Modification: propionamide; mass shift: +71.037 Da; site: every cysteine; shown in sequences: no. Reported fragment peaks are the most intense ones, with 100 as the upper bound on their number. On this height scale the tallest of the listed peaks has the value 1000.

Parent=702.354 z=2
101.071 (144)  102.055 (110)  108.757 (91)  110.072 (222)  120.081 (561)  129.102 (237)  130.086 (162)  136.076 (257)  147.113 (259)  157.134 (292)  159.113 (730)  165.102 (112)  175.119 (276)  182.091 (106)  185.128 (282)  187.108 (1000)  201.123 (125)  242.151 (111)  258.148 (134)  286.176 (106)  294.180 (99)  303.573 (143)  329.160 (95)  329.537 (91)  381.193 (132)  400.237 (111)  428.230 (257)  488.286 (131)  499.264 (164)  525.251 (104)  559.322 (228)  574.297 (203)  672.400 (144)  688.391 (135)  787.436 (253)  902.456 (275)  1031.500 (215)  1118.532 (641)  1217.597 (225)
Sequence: SVVSEDDLAALER, probability 99%
PTMs: none | Formula: C58H98N16O24 | Monoisotopic mass: 1402.6940 Da | Intensity explained: 55% | Backbone bonds with an ion: 9 of 12 | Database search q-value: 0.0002 | Species: Bos taurus | Precursor neutral mass: 1402.693 Da
Ion assignments: 175.119 = y1, 488.286 = y4, 559.322 = y5, 672.400 = y6, 787.436 = y7, 902.456 = y8, 1031.500 = y9, 1118.532 = y10, 1217.597 = y11, 187.108 = b2, 286.176 = b3, 159.113 = a2, 157.134 = internal LA-CO, 185.128 = internal LA, 102.055 = E immonium

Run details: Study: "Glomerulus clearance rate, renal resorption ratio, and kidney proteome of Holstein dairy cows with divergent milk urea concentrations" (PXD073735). The sample under study is from Bos taurus. Experimental condition: strain: German Holstein; material: kidney cortex and medulla; medium: total mixed ration, 15% crude protein. Proteolytic enzyme: trypsin. Instrument of acquisition: Q Exactive HF.